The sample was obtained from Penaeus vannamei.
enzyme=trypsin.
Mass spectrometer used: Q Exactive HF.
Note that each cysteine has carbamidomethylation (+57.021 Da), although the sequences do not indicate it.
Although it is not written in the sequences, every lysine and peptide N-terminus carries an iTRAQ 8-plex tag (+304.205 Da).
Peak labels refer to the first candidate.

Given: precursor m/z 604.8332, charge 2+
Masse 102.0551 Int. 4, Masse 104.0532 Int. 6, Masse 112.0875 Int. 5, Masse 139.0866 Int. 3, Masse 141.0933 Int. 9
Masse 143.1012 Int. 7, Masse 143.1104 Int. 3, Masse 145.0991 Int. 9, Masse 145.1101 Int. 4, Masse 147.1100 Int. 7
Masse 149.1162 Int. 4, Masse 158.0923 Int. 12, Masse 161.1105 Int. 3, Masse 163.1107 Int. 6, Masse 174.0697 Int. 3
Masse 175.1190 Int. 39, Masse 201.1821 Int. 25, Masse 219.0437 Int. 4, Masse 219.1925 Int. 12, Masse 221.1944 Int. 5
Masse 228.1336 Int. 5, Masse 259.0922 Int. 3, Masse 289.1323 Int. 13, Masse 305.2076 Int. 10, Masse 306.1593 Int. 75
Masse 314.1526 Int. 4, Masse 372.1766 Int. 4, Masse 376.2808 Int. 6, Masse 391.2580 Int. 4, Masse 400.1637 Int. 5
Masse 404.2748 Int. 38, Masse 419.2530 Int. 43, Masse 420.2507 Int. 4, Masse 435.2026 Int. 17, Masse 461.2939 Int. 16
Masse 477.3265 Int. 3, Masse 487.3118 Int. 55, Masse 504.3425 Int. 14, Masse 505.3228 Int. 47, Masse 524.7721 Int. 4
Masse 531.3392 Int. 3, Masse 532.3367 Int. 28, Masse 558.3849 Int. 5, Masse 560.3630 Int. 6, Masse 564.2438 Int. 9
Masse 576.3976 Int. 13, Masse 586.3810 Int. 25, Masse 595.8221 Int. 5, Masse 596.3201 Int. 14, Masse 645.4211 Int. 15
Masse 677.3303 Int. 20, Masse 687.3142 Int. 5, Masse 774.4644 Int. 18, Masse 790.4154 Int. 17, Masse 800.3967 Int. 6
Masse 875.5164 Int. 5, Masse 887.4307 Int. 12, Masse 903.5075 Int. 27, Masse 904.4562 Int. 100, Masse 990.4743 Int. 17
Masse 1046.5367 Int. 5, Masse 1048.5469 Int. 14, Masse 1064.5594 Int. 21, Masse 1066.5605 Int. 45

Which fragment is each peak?
mz,ion
175.12,y1 +R
306.16,y2 +M
435.20,y3 +E
564.24,y4 +E
677.33,y5 +I
790.42,y6 +I
419.25,b1 +N
532.34,b2 +I
645.42,b3 +I
774.46,b4 +E
903.51,b5 +E
158.09,y1-17
289.13,y2-17
391.26,a1
504.34,a2
875.52,a5
595.82,parent-18^2
596.32,parent-17^2
372.18,internal IEE
102.06,immonium E
104.05,immonium M
112.09,immonium R-17

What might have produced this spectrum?
NIIEEMR
Match probability: 0.99

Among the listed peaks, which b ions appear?
b1, b2, b3, b4 and b5.

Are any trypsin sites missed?
None present.

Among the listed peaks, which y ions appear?
y1, y2, y3, y4, y5 and y6.